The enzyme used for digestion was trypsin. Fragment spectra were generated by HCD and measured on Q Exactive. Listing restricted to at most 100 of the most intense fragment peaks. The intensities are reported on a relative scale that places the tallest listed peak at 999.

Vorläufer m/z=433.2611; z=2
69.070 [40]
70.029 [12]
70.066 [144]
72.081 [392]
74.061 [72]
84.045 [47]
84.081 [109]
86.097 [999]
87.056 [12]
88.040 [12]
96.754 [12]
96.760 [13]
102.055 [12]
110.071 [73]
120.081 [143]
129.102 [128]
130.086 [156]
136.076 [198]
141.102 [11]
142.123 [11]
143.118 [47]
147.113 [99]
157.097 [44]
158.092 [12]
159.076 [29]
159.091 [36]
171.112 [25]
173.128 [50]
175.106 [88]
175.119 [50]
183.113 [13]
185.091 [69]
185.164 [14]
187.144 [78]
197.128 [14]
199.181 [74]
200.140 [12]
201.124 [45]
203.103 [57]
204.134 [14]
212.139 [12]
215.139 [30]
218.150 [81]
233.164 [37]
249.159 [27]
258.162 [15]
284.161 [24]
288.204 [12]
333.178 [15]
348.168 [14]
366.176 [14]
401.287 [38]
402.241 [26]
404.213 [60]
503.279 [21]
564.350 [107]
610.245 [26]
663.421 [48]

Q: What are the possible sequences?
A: TTVYILR
Probability: 0.99

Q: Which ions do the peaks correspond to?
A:
72.08: immonium V
74.06: a1
86.10: immonium L/I
136.08: immonium Y
158.09: y1-NH3
173.13: internal TV-CO
175.11: a2
175.12: y1
183.11: internal TV-H2O
185.09: b2-H2O
201.12: internal TV
203.10: b2
284.16: b3-H2O
288.20: y2
401.29: y3
564.35: y4
663.42: y5
Probable co-eluting peptide: DIHDELAVADAK/3 at m/z 432.89, with y1 147.11, y2 218.15, y3 333.18, b3 366.18, y4 404.21, y5 503.28, b5 610.25